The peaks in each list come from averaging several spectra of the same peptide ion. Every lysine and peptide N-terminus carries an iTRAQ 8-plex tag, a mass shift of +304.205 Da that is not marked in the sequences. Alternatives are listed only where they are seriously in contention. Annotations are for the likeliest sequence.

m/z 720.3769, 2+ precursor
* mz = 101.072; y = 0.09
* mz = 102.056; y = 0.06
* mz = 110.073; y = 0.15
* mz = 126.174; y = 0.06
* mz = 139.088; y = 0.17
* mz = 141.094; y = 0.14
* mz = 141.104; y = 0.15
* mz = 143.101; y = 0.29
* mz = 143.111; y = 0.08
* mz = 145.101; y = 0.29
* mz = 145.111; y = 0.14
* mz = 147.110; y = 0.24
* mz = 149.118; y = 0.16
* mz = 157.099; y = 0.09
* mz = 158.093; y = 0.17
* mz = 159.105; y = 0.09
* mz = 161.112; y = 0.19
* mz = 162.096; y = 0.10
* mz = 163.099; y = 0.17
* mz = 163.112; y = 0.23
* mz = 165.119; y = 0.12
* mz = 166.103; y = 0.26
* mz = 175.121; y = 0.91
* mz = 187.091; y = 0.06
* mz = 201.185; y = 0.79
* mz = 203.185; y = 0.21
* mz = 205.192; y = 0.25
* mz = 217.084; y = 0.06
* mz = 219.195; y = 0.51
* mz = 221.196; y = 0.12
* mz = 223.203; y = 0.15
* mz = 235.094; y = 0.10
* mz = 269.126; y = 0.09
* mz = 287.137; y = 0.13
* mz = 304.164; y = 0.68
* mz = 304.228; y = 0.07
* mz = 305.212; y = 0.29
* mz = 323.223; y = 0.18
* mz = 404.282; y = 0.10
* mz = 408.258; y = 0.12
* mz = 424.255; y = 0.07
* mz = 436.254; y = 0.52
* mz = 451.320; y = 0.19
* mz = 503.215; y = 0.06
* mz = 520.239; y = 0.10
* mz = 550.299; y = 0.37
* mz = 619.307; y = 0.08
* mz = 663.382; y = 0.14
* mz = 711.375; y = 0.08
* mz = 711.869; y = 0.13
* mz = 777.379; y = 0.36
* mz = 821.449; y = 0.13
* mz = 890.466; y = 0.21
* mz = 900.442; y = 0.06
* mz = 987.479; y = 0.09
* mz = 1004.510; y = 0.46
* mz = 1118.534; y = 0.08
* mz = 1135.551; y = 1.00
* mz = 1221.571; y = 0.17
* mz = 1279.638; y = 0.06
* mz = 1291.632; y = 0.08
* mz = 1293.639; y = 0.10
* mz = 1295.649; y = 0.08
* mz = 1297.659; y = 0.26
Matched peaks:
y1 +R	175.12
y2 +E	304.16
y4 +SE	520.24
y5 +V	619.31
y7 +GT	777.38
y8 +L	890.47
y9 +N	1004.51
b1 +M	436.25
b2 +N	550.30
b3 +L	663.38
b5 +GT	821.45
y1-NH3	158.09
y2-NH3	287.14
y4-NH3	503.22
y9-NH3	987.48
a1	408.26
p-H2O(2+)	711.38
p-NH3(2+)	711.87
imm(E)	102.06
whole tag	305.21
Top candidate: MNLGTVSEER
Estimated confidence: very high
PTMs: only the fixed ones
Calculated mass: 1438.7393 Da
Bond coverage: 7 of 9
Species: Escherichia coli

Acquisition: Sample origin: Escherichia coli. Fragmentation mode: HCD.